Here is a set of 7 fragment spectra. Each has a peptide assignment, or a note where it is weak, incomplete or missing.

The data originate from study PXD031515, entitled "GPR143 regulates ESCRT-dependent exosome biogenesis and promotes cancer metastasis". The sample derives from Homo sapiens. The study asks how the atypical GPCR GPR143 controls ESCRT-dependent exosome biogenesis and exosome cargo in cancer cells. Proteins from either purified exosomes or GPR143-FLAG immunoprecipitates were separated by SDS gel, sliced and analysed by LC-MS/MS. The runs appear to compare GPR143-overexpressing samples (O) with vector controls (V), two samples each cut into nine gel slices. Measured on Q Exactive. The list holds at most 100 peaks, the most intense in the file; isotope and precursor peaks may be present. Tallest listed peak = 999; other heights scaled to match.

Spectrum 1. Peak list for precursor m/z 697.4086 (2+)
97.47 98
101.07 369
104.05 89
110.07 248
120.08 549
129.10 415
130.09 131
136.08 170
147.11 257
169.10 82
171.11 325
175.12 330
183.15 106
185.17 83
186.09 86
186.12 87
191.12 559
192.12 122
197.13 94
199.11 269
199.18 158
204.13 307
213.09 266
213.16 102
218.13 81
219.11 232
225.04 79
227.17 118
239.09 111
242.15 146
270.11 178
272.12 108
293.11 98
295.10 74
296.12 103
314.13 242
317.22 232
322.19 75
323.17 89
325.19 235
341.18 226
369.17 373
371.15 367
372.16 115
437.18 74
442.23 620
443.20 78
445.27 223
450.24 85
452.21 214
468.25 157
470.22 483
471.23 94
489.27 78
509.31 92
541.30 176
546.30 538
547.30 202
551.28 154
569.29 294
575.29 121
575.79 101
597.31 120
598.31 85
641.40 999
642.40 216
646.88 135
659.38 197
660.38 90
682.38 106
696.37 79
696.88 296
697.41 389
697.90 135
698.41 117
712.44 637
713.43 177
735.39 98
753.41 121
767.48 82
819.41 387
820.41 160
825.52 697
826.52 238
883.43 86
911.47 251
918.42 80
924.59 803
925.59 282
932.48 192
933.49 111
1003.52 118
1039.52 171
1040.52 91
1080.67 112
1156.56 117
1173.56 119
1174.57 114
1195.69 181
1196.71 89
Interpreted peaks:
- imm Q, 101.07
- a2, 171.11
- y1, 175.12
- internal GAG, 186.09
- b2, 199.11
- a3, 242.15
- b4-H2O, 323.17
- b4, 341.18
- b5-NH3, 452.21
- b6-NH3, 551.28
- y7, 712.44
- y7+i, 713.43
- y8, 825.52
- y8+i, 826.52
- y9, 924.59
- y9+i, 925.59
Sequence: [Acetyl]-GVAAQVLRPGAGVR via the M+1 peak
P(correct): 0.80
Other possibilities: [Acetyl]-GVAAQ[Deamidated]VLRPGAGVR, probability 0.15
Either deamidation, or the instrument picked a heavier isotope.
Measured neutral mass: 1392.803 Da (M+1 peak)

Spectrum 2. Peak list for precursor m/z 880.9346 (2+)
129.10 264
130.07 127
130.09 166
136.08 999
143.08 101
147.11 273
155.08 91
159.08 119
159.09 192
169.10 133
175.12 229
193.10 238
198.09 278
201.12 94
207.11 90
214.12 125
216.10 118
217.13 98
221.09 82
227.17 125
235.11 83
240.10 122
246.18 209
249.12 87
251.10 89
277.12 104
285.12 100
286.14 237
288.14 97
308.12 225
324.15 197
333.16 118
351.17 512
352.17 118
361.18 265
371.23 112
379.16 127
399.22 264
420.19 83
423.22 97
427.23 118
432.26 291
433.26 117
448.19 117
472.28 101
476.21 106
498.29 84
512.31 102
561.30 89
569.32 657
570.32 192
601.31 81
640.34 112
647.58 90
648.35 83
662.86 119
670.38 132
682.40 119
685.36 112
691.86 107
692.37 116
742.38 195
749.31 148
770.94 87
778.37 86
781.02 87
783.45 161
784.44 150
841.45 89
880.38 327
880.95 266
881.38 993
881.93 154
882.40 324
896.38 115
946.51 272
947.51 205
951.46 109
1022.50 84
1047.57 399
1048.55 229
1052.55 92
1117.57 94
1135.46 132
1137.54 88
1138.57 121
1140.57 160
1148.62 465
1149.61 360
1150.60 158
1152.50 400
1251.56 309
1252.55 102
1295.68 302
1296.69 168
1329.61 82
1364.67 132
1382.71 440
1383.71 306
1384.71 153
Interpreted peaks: none made
Sequence: unassigned
Measured neutral mass: 1759.855 Da

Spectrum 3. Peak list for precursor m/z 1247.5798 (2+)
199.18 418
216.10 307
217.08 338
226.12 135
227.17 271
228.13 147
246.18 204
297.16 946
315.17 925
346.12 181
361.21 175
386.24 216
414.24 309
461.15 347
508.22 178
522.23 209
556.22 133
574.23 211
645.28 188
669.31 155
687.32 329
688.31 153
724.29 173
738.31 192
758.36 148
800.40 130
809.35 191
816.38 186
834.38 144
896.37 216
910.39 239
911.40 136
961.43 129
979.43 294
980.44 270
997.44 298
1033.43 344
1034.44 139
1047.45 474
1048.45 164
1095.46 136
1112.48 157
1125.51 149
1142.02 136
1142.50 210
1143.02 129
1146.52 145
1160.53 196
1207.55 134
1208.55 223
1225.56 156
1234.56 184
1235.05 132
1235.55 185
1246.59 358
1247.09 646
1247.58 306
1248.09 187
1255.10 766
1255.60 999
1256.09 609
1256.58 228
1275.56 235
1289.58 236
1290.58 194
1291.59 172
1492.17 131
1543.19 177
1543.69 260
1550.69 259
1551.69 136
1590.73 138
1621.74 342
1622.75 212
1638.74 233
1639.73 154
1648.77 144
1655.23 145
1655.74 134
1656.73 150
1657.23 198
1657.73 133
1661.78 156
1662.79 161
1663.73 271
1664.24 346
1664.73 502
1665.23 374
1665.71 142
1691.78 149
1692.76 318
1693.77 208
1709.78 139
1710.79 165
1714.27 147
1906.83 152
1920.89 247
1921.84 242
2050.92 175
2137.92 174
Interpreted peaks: none made
Sequence: unassigned
Measured neutral mass: 2493.145 Da

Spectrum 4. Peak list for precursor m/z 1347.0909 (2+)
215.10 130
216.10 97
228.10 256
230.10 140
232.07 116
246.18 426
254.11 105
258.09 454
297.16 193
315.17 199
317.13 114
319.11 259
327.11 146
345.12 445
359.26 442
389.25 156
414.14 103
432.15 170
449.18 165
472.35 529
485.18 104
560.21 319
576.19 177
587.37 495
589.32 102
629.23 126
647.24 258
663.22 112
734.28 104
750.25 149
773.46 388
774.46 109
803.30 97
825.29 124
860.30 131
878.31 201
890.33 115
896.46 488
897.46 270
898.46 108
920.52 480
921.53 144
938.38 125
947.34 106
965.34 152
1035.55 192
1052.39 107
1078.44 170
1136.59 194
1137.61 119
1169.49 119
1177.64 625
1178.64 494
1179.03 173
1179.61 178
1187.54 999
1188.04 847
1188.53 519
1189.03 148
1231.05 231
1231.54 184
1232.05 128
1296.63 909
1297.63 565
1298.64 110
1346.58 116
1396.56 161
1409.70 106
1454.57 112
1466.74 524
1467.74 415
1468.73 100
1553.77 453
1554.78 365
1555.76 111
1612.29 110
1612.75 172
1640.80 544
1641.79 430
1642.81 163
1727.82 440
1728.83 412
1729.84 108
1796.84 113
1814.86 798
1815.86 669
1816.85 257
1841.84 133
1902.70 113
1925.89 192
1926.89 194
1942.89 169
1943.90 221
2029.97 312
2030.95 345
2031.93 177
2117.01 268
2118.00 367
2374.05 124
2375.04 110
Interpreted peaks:
- internal SQ, 216.10
- internal PC[Carbamidomethyl]-CO, 230.10
- b2, 232.07
- y2, 246.18
- internal PC[Carbamidomethyl], 258.09
- b3, 319.11
- internal C[Carbamidomethyl]SP-H2O, 327.11
- internal C[Carbamidomethyl]SP, 345.12
- y3, 359.26
- internal SPC[Carbamidomethyl]S, 432.15
- internal DFW, 449.18
- y4, 472.35
- internal PC[Carbamidomethyl]SSQ, 560.21
- b5, 576.19
- y5, 587.37
- internal PC[Carbamidomethyl]SSQS, 647.24
- b6, 663.22
- b7, 750.25
- y6, 773.46
- y6+i, 774.46
- b8-H2O, 860.30
- b8, 878.31
- y7, 920.52
- y7+i, 921.53
- b9-H2O, 947.34
- b9, 965.34
- y8, 1035.55
- b10, 1052.39
- y9, 1136.59
- y9+i, 1137.61
- y21-NH3(2+), 1179.03
- y21(2+), 1187.54
- y21(2+)+i, 1188.04
- y21(2+)+2i, 1188.53
- y21(2+)+3i, 1189.03
- y22(2+), 1231.05
- y22(2+)+i, 1231.54
- y22(2+)+2i, 1232.05
- y10, 1296.63
- y10+i, 1297.63
- y10+2i, 1298.64
- prec(2+), 1346.58
- b14, 1396.56
- y11, 1409.70
- y12, 1466.74
- y12+i, 1467.74
- y12+2i, 1468.73
- y13, 1553.77
- y13+i, 1554.78
- y13+2i, 1555.76
- y14, 1640.80
- y14+i, 1641.79
- y14+2i, 1642.81
- y15, 1727.82
- y15+i, 1728.83
- y15+2i, 1729.84
- y16-H2O, 1796.84
- y16, 1814.86
- y16+i, 1815.86
- y16+2i, 1816.85
- b18-NH3, 1902.70
- y17-NH3, 1925.89
- y17-NH3+i, 1926.89
- y17, 1942.89
- y17+i, 1943.90
- y18, 2029.97
- y18+i, 2030.95
- y18+2i, 2031.93
- y19, 2117.01
- y19+i, 2118.00
- y21, 2374.05
- y21+i, 2375.04
Sequence: AC[Carbamidomethyl]SPC[Carbamidomethyl]SSQSSSSGIC[Carbamidomethyl]TDFWDLLVK via the M+1 peak
P(correct): 0.99
Mods: carbamidomethylation on C2, carbamidomethylation on C5 and carbamidomethylation on C15 | Monoisotopic mass: 2691.1615 Da | Measured neutral mass: 2692.167 Da (M+1 peak)

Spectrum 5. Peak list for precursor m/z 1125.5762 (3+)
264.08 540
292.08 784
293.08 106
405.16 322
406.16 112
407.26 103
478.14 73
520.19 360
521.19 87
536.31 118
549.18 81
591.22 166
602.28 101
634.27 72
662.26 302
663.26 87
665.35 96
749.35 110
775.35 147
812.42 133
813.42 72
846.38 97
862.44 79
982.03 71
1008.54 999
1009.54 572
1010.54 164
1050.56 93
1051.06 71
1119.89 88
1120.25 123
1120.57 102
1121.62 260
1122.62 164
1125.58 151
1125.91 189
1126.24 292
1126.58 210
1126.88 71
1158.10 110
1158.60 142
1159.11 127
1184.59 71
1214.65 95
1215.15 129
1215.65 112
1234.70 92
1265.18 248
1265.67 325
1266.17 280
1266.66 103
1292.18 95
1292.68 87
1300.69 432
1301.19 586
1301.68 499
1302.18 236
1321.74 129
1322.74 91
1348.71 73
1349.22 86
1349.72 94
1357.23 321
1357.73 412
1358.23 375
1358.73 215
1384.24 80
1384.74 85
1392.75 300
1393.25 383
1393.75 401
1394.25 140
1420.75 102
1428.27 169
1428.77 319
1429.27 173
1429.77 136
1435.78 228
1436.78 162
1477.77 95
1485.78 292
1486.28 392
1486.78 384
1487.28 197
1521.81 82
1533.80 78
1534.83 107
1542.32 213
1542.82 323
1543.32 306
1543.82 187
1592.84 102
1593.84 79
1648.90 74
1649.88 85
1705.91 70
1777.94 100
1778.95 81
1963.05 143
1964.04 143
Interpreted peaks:
- a2, 264.08
- b2, 292.08
- b2+i, 293.08
- b3, 405.16
- internal FEE, 406.16
- y3, 407.26
- b4, 520.19
- b4+i, 521.19
- y4, 536.31
- b5, 591.22
- internal PVFEE, 602.28
- a6, 634.27
- b6, 662.26
- b6+i, 663.26
- y5, 665.35
- internal PVFEEF, 749.35
- b7, 775.35
- y6, 812.42
- y6+i, 813.42
- b8, 846.38
- y17(2+), 982.03
- y8, 1008.54
- y8+i, 1009.54
- y8+2i, 1010.54
- y18(2+), 1050.56
- y18(2+)+i, 1051.06
- y9, 1121.62
- y9+i, 1122.62
- prec(3+), 1125.58
- prec(3+)+i, 1125.91
- prec(3+)+2i, 1126.24
- prec(3+)+3i, 1126.58
- y20(2+), 1158.10
- y20(2+)+i, 1158.60
- y20(2+)+2i, 1159.11
- y21(2+), 1214.65
- y21(2+)+i, 1215.15
- y21(2+)+2i, 1215.65
- y10, 1234.70
- y22(2+), 1265.18
- y22(2+)+i, 1265.67
- y22(2+)+2i, 1266.17
- y22(2+)+3i, 1266.66
- y23-NH3(2+), 1292.18
- y23-NH3(2+)+i, 1292.68
- y23(2+), 1300.69
- y23(2+)+i, 1301.19
- y23(2+)+2i, 1301.68
- y23(2+)+3i, 1302.18
- y11, 1321.74
- y11+i, 1322.74
- y24-NH3(2+), 1348.71
- y24-NH3(2+)+i, 1349.22
- y24-NH3(2+)+2i, 1349.72
- y24(2+), 1357.23
- y24(2+)+i, 1357.73
- y24(2+)+2i, 1358.23
- y24(2+)+3i, 1358.73
- y25-NH3(2+), 1384.24
- y25-NH3(2+)+i, 1384.74
- y25(2+), 1392.75
- y25(2+)+i, 1393.25
- y25(2+)+2i, 1393.75
- y25(2+)+3i, 1394.25
- y26(2+), 1428.27
- y26(2+)+i, 1428.77
- y26(2+)+2i, 1429.27
- y26(2+)+3i, 1429.77
- y12, 1435.78
- y12+i, 1436.78
- y27(2+), 1485.78
- y27(2+)+i, 1486.28
- y27(2+)+2i, 1486.78
- y27(2+)+3i, 1487.28
- y28-NH3(2+), 1533.80
- y28(2+), 1542.32
- y28(2+)+i, 1542.82
- y28(2+)+2i, 1543.32
- y28(2+)+3i, 1543.82
- y14, 1648.90
- y14+i, 1649.88
- y15, 1777.94
- y15+i, 1778.95
- y17, 1963.05
- y17+i, 1964.04
Sequence: C[Carbamidomethyl]MLDAALATLNTHGKENVNSLLPVFEEFLK
P(correct): 0.99
Mods: carbamidomethylation on C1 | Monoisotopic mass: 3373.7050 Da | Measured neutral mass: 3373.707 Da

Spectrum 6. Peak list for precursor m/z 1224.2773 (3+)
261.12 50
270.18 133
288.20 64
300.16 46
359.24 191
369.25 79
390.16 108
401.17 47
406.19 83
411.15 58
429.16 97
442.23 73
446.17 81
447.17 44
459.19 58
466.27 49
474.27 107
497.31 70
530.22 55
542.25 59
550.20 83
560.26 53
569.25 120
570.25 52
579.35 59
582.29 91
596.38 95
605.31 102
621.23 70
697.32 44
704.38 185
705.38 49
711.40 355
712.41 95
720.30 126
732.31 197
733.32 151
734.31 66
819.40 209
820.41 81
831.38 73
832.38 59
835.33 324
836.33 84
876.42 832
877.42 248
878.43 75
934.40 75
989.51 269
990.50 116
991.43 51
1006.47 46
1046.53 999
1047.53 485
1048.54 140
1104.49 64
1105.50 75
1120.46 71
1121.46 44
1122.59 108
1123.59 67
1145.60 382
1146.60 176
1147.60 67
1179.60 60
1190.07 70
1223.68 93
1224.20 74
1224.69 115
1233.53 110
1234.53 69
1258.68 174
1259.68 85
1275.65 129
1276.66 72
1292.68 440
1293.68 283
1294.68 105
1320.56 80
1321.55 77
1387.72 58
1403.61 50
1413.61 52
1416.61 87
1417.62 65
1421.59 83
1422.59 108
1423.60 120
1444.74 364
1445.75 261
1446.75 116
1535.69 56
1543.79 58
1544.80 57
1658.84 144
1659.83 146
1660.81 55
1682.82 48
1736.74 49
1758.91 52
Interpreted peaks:
- internal PY, 261.12
- b3, 270.18
- y2, 288.20
- internal EGL, 300.16
- y3, 359.24
- b4, 369.25
- internal PYE, 390.16
- internal DVGE, 401.17
- internal VNLD, 442.23
- internal C[Carbamidomethyl]AVD, 446.17
- internal C[Carbamidomethyl]AVD+i, 447.17
- b5-NH3, 466.27
- y4, 474.27
- internal PYEC[Carbamidomethyl], 550.20
- b6-NH3, 579.35
- internal PANEGL, 582.29
- b6, 596.38
- y5, 605.31
- internal PYEC[Carbamidomethyl]A, 621.23
- y6, 704.38
- y6+i, 705.38
- b7, 711.40
- b7+i, 712.41
- internal PYEC[Carbamidomethyl]AV, 720.30
- y7, 819.40
- y7+i, 820.41
- y8, 876.42
- y8+i, 877.42
- y8+2i, 878.43
- y9, 989.51
- y9+i, 990.50
- y10, 1046.53
- y10+i, 1047.53
- y10+2i, 1048.54
- y11, 1145.60
- y11+i, 1146.60
- y11+2i, 1147.60
- b12, 1179.60
- y12, 1258.68
- y12+i, 1259.68
- b13-NH3, 1275.65
- b13-NH3+i, 1276.66
- b13, 1292.68
- b13+i, 1293.68
- b13+2i, 1294.68
- y13, 1387.72
- y14, 1444.74
- y14+i, 1445.75
- y14+2i, 1446.75
- y16, 1658.84
- y16+i, 1659.83
- y16+2i, 1660.81
Sequence: VAVVNLDPANEGLPYEC[Carbamidomethyl]AVDVGELVGLGDVMDALR via the M+1 peak
P(correct): 0.99
Mods: carbamidomethylation on C17 | Monoisotopic mass: 3668.8066 Da | Measured neutral mass: 3669.810 Da (M+1 peak)

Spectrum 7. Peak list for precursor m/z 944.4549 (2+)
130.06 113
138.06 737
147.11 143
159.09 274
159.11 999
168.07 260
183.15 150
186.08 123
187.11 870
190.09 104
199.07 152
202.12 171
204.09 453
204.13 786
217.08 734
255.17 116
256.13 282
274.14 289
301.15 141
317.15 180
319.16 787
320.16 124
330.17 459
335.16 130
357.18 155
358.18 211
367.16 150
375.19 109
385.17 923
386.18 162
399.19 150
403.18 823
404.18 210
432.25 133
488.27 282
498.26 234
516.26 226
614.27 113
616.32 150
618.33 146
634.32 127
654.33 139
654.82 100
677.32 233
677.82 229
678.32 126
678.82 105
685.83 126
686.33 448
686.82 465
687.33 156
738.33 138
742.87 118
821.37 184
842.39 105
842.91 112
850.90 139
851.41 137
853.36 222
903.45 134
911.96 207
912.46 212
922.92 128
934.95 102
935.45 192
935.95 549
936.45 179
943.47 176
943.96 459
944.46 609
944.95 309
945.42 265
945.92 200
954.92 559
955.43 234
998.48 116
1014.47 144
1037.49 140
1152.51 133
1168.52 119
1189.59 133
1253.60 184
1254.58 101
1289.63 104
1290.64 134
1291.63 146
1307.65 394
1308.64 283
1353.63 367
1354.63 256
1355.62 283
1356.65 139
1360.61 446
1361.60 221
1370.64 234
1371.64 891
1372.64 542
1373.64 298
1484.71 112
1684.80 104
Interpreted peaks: none made
Sequence: no confident match
Measured neutral mass: 1886.895 Da